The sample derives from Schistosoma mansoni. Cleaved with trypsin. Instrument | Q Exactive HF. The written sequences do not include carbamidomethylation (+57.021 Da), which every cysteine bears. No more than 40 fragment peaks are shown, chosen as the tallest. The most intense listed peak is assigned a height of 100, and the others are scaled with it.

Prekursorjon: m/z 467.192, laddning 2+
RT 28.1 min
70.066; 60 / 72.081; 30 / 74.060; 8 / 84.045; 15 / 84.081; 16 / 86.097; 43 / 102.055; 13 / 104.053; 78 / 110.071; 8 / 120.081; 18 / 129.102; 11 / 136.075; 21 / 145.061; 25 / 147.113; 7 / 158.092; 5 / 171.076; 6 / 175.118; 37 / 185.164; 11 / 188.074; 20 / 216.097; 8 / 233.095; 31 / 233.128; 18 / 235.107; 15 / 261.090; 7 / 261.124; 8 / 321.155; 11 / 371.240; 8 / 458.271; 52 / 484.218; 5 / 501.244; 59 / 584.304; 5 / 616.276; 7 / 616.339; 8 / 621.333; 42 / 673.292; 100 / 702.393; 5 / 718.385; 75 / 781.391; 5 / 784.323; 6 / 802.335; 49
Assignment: MEGDYYR
Match probability: 0.99
Molecular formula: C40H56N10O14S
Explained intensity: 46%
Bond coverage: 5 of 6
Organism: Schistosoma mansoni
Observed mass: 932.369 Da
Peak assignments:
* 673.292 = y5
* 104.053 = imm(M)
* 501.244 = y3
* 802.335 = y6
* 175.118 = y1
* 233.095 = a2
* 136.075 = imm(Y)
* 84.045 = imm(E-18)
* 102.055 = imm(E)
* 321.155 = y2-17
* 261.090 = b2
* 616.276 = y4
* 784.323 = y6-18
* 158.092 = y1-17
* 484.218 = y3-17
Probable second peptide in the scan: SGAPYSPVR (2+), giving b2 145.061, b3 216.097, y3 371.240, y4 458.271, y5 621.333, y6 718.385